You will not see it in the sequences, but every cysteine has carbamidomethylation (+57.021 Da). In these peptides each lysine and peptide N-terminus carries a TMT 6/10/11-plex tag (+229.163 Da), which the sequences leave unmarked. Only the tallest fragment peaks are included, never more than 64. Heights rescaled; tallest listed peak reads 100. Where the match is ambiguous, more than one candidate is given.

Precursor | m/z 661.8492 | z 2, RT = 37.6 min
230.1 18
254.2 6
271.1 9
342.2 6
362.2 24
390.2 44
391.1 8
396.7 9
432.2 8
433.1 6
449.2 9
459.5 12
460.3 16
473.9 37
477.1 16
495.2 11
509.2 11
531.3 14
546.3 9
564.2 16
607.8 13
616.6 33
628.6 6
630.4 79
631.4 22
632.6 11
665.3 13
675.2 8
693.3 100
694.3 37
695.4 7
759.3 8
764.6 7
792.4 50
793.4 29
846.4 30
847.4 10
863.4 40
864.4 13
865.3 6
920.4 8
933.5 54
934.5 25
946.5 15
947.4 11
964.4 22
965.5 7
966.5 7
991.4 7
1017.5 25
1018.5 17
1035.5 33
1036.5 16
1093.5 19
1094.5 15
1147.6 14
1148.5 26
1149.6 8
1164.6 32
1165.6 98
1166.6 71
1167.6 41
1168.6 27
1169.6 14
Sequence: CSSEVATAIR
Estimated confidence: 99%
Not ruled out: none found
Modified residues: only the fixed ones
Calculated mass: 1321.6863 Da
Precursor mass error: -1.8 ppm
Matched intensity: 60%
Cleavages seen: 9 of 9
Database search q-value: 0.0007
Species: Pelagomonas calceolata
Order taken from the database: none
What each peak is:
230.1 18 none
254.2 6 none
271.1 9 y2-NH3
342.2 6 y3-NH3
362.2 24 a1
390.2 44 b1
391.1 8 b1 isotope
396.7 9 none
432.2 8 none
433.1 6 none
449.2 9 a2
459.5 12 none
460.3 16 y4
473.9 37 none
477.1 16 b2
495.2 11 none
509.2 11 none
531.3 14 y5
546.3 9 none
564.2 16 b3
607.8 13 none
616.6 33 none
628.6 6 none
630.4 79 y6
631.4 22 y6 isotope
632.6 11 none
665.3 13 a4
675.2 8 b4-H2O
693.3 100 b4
694.3 37 b4 isotope
695.4 7 none
759.3 8 y7
764.6 7 none
792.4 50 b5
793.4 29 b5 isotope
846.4 30 y8
847.4 10 y8 isotope
863.4 40 b6
864.4 13 b6 isotope
865.3 6 none
920.4 8 none
933.5 54 y9
934.5 25 y9 isotope
946.5 15 b7-H2O
947.4 11 b7-H2O isotope
964.4 22 b7
965.5 7 b7 isotope
966.5 7 none
991.4 7 none
1017.5 25 b8-H2O
1018.5 17 b8-H2O isotope
1035.5 33 b8
1036.5 16 b8 isotope
1093.5 19 none
1094.5 15 none
1147.6 14 none
1148.5 26 b9
1149.6 8 b9 isotope
1164.6 32 none
1165.6 98 none
1166.6 71 none
1167.6 41 none
1168.6 27 none
1169.6 14 none

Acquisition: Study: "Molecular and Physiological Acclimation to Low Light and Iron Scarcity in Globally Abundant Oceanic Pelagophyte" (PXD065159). The sample derives from Pelagomonas calceolata. Cell pellets lysed, proteins reduced, alkylated, trypsin digested, C18 desalted, TMT10plex labelled with pooled reference channels, five sets fractionated by high-pH C18 and analysed on an LTQ Orbitrap Velos. Proteins were cut into peptides with trypsin. Setup: LTQ Orbitrap Velos, CID. Fragment masses are of low resolution, good to about 0.5 m/z.